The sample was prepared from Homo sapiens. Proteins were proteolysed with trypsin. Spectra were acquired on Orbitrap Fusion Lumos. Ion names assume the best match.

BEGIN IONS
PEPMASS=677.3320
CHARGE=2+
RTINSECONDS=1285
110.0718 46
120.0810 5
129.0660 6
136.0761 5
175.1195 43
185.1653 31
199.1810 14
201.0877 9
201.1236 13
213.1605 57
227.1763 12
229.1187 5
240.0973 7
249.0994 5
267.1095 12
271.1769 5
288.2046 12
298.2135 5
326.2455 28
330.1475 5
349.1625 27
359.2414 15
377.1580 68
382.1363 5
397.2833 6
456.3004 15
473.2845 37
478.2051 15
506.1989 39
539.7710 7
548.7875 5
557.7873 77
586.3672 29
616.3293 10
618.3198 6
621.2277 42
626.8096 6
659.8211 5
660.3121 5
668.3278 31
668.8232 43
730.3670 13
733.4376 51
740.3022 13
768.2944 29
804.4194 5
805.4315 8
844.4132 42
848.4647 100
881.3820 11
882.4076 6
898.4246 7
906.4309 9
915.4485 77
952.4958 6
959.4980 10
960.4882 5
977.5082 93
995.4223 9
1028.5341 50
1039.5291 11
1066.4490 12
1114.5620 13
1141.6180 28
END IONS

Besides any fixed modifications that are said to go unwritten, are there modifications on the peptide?
Yes. The peptide carries the following: cyclisation to pyroglutamate on the N-terminus.

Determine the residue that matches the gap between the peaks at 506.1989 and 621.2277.
The gap amounts to 115.0288; the matching residue is aspartate (D) at residue mass 115.0269.

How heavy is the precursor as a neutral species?
That works out to 1352.649 Da: (m/z − 1.00728) × 2.

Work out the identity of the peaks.
110.0718 (imm H), 120.0810 (imm F), 175.1195 (y1), 240.0973 (b2), 249.0994 (int HE-H2O), 267.1095 (int HE), 271.1769 (y2-NH3), 288.2046 (y2), 349.1625 (a3), 359.2414 (y3), 377.1580 (b3), 382.1363 (int HED), 473.2845 (y4), 478.2051 (a4), 506.1989 (b4), 548.7875 (y9-H2O^2), 557.7873 (y9^2), 586.3672 (y5), 621.2277 (b5), 668.3278 (prec-H2O^2), 668.8232 (prec-NH3^2), 733.4376 (y6), 740.3022 (a6), 768.2944 (b6), 848.4647 (y7), 881.3820 (b7), 959.4980 (y8-H2O), 960.4882 (y8-NH3), 977.5082 (y8), 995.4223 (b8), 1114.5620 (y9)

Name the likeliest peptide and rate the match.
1. (-17.03)-QQHEDFINAIR 99%

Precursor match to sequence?
theoretical_mz=677.3309; error=+1.6 ppm.

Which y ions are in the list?
y1, y2, y3, y4, y5, y6, y7, y8 and y9.